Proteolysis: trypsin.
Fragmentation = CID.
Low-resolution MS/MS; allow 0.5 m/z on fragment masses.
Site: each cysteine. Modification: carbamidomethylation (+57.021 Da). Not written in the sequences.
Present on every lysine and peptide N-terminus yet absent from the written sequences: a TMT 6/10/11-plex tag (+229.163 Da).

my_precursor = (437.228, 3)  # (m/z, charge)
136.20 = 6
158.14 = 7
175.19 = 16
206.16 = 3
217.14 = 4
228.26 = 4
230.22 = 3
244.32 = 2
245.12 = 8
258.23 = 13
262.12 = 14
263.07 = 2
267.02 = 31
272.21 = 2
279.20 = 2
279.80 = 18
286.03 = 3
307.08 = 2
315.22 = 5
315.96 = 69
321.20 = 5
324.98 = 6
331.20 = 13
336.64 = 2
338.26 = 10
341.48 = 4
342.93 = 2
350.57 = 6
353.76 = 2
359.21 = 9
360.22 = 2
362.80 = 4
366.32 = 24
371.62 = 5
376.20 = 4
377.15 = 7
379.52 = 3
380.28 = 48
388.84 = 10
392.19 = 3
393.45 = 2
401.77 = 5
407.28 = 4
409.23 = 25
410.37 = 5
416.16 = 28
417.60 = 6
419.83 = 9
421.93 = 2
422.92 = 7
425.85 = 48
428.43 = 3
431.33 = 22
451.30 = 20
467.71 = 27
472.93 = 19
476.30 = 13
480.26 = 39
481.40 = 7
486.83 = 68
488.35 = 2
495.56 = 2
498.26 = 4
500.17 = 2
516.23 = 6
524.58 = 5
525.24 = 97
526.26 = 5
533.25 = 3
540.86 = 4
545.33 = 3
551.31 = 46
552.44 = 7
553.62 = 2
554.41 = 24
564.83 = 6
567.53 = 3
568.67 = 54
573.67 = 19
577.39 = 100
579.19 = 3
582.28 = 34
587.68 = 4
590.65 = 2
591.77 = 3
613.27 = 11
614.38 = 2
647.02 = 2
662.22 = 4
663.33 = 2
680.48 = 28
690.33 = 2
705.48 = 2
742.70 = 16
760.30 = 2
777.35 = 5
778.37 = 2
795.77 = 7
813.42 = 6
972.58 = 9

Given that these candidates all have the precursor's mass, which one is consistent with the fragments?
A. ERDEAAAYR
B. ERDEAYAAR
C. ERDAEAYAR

A
b and y ion matches: 17 for A, 13 for B and 13 for C.

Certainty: confident
Annotated peaks:
y1 +R	175.19
y2 +Y	338.26
y3 +A	409.23
y4 +A	480.26
y5 +A	551.31
y6 +E	680.48
y8 2+ +RD	476.30
b1 +E	359.21
b2 2+ +R	258.23
b3 2+ +D	315.96
b4 2+ +E	380.28
b5 2+ +A	416.16
b6 2+ +A	451.30
b7 +A	972.58
b7 2+	486.83
b8 2+ +Y	568.67
y1-NH3	158.14
y2-NH3	321.20
y3-NH3	392.19
b2-NH3	498.26
b3-NH3	613.27
a1	331.20
y8-NH3 2+ or y8-H2O 2+	467.71
parent-H2O 3+	431.33
b1 iso1	360.22
y3 iso1	410.37
y4 iso1	481.40
y5 iso1	552.44
b3-NH3 iso1	614.38